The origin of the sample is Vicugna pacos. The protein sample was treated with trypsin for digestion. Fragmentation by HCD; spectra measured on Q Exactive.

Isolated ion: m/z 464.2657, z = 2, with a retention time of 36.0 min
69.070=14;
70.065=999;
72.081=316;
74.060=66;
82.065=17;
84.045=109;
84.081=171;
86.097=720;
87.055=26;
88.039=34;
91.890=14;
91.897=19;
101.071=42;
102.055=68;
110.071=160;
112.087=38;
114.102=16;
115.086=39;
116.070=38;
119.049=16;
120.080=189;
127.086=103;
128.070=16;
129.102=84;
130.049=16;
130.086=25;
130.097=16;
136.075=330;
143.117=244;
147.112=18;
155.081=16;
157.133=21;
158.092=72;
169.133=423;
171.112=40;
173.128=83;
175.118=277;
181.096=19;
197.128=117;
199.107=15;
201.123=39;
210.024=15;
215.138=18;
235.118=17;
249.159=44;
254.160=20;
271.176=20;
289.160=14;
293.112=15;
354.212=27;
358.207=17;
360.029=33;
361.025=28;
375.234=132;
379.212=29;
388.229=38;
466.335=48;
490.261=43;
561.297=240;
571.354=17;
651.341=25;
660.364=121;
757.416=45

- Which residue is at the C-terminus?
  Arginine, R.

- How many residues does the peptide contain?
  Residue count: 9.

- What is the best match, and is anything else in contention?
  GLPVAN[+0.9840]SLR, confident

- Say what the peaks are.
  70.065 (imm P); 72.081 (imm V); 86.097 (imm L/I); 112.087 (imm R-NH3); 143.117 (a2); 158.092 (y1-NH3); 169.133 (int(PV-CO)); 171.112 (b2); 173.128 (int(SL-CO)); 175.118 (y1); 197.128 (int(PV)); 201.123 (int(SL)); 271.176 (y2-NH3); 358.207 (y3-NH3); 375.234 (y3); 379.212 (y7++); 490.261 (y4); 561.297 (y5); 660.364 (y6); 757.416 (y7)

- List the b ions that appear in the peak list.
  b2.